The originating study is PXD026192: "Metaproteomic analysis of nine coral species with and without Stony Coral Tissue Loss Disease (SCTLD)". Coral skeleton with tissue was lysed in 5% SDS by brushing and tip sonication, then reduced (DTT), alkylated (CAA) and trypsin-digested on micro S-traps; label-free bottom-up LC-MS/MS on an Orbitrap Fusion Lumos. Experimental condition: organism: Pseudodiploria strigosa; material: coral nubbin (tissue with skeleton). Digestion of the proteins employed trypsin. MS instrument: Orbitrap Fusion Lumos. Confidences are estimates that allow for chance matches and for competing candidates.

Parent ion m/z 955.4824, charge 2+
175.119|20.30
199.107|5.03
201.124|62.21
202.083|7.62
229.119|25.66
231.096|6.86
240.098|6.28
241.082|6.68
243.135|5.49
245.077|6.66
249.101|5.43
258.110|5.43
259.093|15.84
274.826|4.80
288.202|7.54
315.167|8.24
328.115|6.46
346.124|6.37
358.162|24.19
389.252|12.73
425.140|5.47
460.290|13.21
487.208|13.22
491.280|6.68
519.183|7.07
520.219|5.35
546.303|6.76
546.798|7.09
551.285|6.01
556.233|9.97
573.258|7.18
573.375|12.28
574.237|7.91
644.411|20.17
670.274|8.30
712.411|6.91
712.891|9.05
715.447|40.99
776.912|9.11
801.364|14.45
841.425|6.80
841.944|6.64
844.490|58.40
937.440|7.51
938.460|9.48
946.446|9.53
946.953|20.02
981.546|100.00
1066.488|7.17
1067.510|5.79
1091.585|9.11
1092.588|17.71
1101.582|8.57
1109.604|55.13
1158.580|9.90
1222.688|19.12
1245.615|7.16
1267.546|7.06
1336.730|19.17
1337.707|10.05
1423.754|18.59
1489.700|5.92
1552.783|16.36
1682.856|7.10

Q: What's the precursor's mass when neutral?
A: It comes to 1908.950 Da, via (m/z − 1.00728) × 2.

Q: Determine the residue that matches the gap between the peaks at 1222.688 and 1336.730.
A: A difference of 114.042 is observed; it matches asparagine (N), residue mass 114.043.

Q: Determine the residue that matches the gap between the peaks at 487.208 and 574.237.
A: gap=87.029; residue=serine (S); residue mass=87.032

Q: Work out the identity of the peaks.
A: 981.546 = y9 | 201.124 = a2 | 844.490 = y8 | 1109.604 = y10 | 715.447 = y7 | 229.119 = b2 | 358.162 = b3 | 175.119 = y1 | 644.411 = y6 | 946.953 = parent-NH3++ | 1336.730 = y12 | 1222.688 = y11 | 1423.754 = y13 | 1092.588 = y10-NH3 | 1552.783 = y14 | 259.093 = internal EE | 801.364 = b7 | 487.208 = b4 | 460.290 = y4 | 389.252 = y3 | 573.375 = y5 | 556.233 = b5-H2O | 1091.585 = y10-H2O | 776.912 = y14++ | 670.274 = b6-H2O | 315.167 = internal SNL | 574.237 = b5 | 202.083 = internal SN | 288.202 = y2 | 1066.488 = b9 | 546.798 = y10-NH3++ | 231.096 = internal EE-CO | 841.425 = y15++ | 546.303 = y10-H2O++ | 241.082 = internal EE-H2O | 491.280 = y9++ | 328.115 = internal EES-H2O | 346.124 = internal EES | 243.135 = internal IE

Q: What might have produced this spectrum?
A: DIEESNLQHEAALATLR
Estimated confidence: firm